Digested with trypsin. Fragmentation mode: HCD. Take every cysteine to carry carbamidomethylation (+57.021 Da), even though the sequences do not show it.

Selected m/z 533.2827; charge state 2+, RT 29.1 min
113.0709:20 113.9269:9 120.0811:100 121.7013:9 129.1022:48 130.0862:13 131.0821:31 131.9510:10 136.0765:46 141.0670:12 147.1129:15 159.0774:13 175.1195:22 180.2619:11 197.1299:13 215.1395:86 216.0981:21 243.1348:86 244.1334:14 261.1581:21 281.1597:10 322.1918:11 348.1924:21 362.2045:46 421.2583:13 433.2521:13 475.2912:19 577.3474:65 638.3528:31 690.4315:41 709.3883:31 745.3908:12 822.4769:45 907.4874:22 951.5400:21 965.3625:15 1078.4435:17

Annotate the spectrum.
mz,ion
120.08,imm(F)
131.08,a2
141.07,b2-18
159.08,b2
175.12,y1
216.10,b3
322.19,y2
421.26,y3
577.35,y5
690.43,y6
907.49,y8

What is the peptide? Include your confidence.
1. GTGCLGVVFR - 0.99
Probable co-eluting peptide: IELAYLTNK [z=2] - y1 147.11, b2 243.13, y2 261.16, y3 362.20, y4 475.29, y5 638.35, y6 709.39, y7 822.48